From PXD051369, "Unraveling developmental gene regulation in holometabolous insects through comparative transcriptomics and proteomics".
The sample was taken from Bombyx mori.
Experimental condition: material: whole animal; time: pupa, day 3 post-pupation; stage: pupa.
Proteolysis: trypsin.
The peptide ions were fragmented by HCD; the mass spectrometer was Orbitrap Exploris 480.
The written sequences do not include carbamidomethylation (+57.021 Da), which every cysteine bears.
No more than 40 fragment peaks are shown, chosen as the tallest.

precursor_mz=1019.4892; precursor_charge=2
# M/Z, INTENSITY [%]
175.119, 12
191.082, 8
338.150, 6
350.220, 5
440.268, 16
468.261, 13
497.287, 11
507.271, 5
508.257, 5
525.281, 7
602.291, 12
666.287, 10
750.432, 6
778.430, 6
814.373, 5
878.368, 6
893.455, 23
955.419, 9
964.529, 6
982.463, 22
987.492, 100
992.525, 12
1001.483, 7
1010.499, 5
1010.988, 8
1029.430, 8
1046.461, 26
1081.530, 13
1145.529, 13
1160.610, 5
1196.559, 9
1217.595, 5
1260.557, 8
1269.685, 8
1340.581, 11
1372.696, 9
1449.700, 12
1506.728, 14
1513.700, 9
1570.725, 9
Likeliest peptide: no confident match
Measured neutral mass: 2036.964 Da